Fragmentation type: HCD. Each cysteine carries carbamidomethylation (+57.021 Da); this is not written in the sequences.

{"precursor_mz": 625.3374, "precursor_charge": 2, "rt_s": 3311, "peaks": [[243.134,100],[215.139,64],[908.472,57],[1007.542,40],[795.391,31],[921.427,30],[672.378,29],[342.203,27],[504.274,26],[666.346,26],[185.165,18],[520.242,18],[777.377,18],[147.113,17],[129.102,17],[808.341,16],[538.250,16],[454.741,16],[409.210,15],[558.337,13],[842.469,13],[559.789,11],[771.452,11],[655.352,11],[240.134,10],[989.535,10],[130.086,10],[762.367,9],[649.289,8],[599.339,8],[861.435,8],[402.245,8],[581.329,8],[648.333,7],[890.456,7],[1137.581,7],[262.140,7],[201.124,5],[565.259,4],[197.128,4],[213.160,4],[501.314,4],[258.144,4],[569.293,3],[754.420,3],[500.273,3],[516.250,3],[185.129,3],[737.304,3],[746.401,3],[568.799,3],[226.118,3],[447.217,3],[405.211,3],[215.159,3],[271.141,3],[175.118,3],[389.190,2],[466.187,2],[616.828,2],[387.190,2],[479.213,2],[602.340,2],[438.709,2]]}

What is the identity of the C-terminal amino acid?
Lysine, written K.

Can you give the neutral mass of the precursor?
Multiplying (m/z − 1.00728) by 2 gives a neutral mass of 1248.660 Da.

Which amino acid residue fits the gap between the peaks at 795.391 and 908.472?
The spacing of 113.081 matches leucine or isoleucine (L/I), whose residue mass is 113.084.

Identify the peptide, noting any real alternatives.
LEVLEKEFDK - 99%

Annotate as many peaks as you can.
ion	m/z
y1-H2O+	129.102
y1-NH3+	130.086
y1+	147.113
internal VL-CO	185.165
internal VL	213.160
a2+	215.139
internal EK-H2O	240.134
b2+	243.134
internal EK	258.144
y2+	262.140
b3+	342.203
internal EKE	387.190
y6-H2O++	389.190
internal KEF	405.211
y3+	409.210
y7++	454.741
internal LEKE	500.273
y8++	504.274
y4-H2O+	520.242
y4+	538.250
y9-H2O++	559.789
y9++	568.799
precursor-NH3++	616.828
y5-H2O+	648.333
y5+	666.346
y6-H2O+	777.377
y6+	795.391
y7-H2O+	890.456
y7+	908.472
y8-H2O+	989.535
y8+	1007.542

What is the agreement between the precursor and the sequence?
Compared with the calculated m/z (625.3374), the error amounts to +0.1 ppm.

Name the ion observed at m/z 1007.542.
m/z 1007.542, ion y8+, the last 8 residues (VLEKEFDK), charge 1+.

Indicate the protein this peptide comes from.
Golgi-associated PDZ and coiled-coil motif-containing protein (GOPC, Q9HD26), residues 34 to 43.

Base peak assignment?
The m/z 243.134 peak is b2+, meaning the first 2 residues (LE), charge 1+.